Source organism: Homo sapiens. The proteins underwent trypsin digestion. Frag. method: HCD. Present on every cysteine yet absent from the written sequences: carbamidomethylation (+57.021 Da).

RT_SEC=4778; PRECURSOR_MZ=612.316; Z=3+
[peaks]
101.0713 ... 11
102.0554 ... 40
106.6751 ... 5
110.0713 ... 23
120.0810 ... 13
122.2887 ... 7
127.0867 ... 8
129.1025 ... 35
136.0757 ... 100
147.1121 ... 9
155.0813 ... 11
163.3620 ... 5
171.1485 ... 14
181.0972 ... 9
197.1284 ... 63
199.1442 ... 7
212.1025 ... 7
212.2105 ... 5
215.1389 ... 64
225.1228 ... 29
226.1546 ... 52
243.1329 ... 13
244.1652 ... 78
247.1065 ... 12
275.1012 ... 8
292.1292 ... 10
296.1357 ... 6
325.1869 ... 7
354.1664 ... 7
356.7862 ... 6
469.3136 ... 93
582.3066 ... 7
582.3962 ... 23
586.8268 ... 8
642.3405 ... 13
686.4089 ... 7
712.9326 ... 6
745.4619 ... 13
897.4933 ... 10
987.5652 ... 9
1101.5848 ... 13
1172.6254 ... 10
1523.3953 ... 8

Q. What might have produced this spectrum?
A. ELEYQANNQYIPKPK
Match confidence: 99%
Other possibilities: none

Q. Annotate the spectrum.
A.
imm(Y)	136.0757
y4	469.3136
y2	244.1652
a2	215.1389
y2-H2O	226.1546
a1	102.0554
y1-H2O	129.1025
b2-H2O	225.1228
y5	582.3962
y6	745.4619
b2	243.1329
y11-NH3²⁺	642.3405
y9	1101.5848
imm(Q)	101.0713
internal YQ	292.1292
y10	1172.6254
y1	147.1121
y8	987.5652
y10²⁺	586.8268
b3-H2O	354.1664

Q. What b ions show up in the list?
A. b2.

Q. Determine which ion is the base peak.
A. Peak at m/z 136.0757, assigned imm(Y): the immonium ion of tyrosine.

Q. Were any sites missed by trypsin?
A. None were missed.